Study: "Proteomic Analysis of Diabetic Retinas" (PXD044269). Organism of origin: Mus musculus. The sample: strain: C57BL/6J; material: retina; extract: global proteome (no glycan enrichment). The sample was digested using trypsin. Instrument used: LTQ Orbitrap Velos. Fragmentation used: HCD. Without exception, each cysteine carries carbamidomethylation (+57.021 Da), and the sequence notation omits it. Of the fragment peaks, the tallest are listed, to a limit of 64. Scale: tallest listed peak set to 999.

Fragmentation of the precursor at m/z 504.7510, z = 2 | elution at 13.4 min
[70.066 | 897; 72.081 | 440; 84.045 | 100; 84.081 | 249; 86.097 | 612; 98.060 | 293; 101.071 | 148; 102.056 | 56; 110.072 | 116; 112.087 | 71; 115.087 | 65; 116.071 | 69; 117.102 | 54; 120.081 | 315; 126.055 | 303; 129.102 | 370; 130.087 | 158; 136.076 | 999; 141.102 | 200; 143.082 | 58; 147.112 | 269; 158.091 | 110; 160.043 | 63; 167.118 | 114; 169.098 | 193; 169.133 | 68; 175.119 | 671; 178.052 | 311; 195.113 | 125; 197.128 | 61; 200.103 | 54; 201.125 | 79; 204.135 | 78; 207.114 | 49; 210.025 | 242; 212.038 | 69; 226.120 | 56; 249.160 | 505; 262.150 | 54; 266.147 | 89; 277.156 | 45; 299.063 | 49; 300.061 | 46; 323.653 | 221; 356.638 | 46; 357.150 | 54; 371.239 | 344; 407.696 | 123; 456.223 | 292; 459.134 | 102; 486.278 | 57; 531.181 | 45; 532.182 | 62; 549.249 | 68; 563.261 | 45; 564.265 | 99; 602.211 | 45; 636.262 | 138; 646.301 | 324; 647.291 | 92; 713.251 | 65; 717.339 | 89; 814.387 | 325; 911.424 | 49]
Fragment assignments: immonium P 70.066; immonium Q-NH3 84.045; immonium Q 101.071; immonium R-NH3 112.087; y1-NH3 158.091; a2 167.118; y1 175.119; b2 195.113; PPA internal 266.147; y5++ 323.653; y7++ 407.696; y8++ 456.223; y4 549.249; y5 646.301; y6 717.339; y7 814.387; y8 911.424
Assignment: PPPAPMQDR (prob. 99%)
Elemental formula: C43H69N13O13S
Calculated monoisotopic mass: 1007.4859 Da
Precursor mass error: +1.6 ppm
Protein: Microtubule-associated protein 1B (Map1b, P14873)
Protein positions: 2196-2204
Species: Mus musculus
Neutral mass: 1007.487 Da
Termini: one end was not made by the enzyme